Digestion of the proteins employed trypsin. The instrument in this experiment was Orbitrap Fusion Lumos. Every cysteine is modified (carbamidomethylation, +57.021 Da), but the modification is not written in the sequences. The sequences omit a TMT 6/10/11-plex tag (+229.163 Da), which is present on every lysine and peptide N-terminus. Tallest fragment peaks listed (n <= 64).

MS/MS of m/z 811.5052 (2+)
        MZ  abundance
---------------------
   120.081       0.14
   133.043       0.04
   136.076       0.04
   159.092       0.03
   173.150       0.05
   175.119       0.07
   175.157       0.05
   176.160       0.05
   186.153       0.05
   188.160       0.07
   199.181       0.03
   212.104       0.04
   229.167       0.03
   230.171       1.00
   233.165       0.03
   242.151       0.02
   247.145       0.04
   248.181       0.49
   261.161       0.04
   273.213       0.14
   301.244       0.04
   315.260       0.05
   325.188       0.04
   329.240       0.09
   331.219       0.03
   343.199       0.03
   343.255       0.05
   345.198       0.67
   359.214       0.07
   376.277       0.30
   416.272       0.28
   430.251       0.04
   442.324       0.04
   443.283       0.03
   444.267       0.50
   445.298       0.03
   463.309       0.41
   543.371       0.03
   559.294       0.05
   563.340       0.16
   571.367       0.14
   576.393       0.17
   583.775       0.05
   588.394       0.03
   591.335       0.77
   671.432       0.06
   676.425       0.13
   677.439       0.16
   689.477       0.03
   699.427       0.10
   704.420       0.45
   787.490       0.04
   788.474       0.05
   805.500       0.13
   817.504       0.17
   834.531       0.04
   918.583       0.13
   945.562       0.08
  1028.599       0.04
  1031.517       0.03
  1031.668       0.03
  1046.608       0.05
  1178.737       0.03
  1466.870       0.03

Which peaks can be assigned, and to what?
{"120.081": "imm F", "230.171": "tag ion", "233.165": "internal FI-28", "242.151": "internal IQ", "247.145": "internal VF", "261.161": "internal FI", "325.188": "internal IQT-18", "343.199": "internal IQT", "345.198": "b1", "376.277": "y1", "416.272": "a2", "444.267": "b2", "445.298": "y2-18", "463.309": "y2", "563.340": "a3", "576.393": "y3", "591.335": "b3", "676.425": "a4", "677.439": "y4", "704.420": "b4", "787.490": "y5-18", "788.474": "y5-17", "805.500": "y5", "817.504": "b5", "918.583": "y6", "945.562": "b6", "1028.599": "b7-18", "1031.668": "y7", "1046.608": "b7", "1178.737": "y8"}

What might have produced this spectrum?
DVFIIQTISK, very strong, 99%

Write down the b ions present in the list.
b1, b2, b3, b4, b5, b6 and b7.